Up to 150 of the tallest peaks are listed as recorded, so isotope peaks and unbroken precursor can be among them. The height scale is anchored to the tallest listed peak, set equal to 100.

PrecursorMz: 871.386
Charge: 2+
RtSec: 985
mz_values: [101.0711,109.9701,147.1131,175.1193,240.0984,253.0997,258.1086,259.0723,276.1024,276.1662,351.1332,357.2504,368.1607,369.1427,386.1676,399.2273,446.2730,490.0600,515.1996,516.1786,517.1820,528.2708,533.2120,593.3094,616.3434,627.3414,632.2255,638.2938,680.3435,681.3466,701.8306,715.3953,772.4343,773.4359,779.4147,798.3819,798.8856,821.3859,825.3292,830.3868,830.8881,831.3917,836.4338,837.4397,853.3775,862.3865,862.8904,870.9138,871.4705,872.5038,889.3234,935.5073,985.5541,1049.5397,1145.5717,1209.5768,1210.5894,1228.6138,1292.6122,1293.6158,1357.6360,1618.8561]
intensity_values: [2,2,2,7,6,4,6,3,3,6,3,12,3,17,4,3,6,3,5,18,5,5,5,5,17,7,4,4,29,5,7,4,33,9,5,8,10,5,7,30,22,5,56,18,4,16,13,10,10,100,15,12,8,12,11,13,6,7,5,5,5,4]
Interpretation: QEQM(ox)C(cam)NVGVSM(ox)GLTR, confident
Chemical formula: C67H116N22O26S3 | Bond coverage: 12 of 14 | Species: Homo sapiens | Observed mass: 1740.757 Da
Peak assignments: 175.12 y1 | 276.17 y2 | 446.27 y4 | 593.31 y5 | 680.34 y6 | 779.41 y7 | 836.43 y8 | 935.51 y9 | 1049.54 y10 | 1209.58 y11 | 258.11 b2 | 386.17 b3 | 533.21 b4 | 616.34 y6-CH4SO | 772.43 y8-CH4SO | 1145.57 y11-CH4SO | 1292.61 y12-CH4SO | 240.10 b2-H2O | 368.16 b3-H2O | 369.14 b3-NH3 | 515.20 b4-H2O | 516.18 b4-NH3 | 889.32 b7-NH3 | 101.07 a1 | 862.39 precursor-H2O++ | 276.10 internal-QM(ox) | 517.18 b4-NH3 M+1 | 681.35 y6 M+1 | 773.44 y8-CH4SO M+1 | 837.44 y8 M+1 | 862.89 precursor-H2O++ M+1 | 1210.59 y11 M+1 | 1293.62 y12-CH4SO M+1

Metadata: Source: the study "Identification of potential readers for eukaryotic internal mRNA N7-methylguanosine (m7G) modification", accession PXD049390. Species sampled: Homo sapiens. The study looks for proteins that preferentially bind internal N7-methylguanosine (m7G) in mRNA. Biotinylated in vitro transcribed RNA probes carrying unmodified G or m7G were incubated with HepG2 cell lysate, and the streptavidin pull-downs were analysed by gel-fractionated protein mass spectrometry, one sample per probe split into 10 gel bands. Recorded for this sample: strain: HepG2; material: cell lysate; extract: biotinylated RNA probe streptavidin pull-down; fraction: gel band 04. Digested with trypsin. The peptides were measured on Orbitrap Fusion Lumos.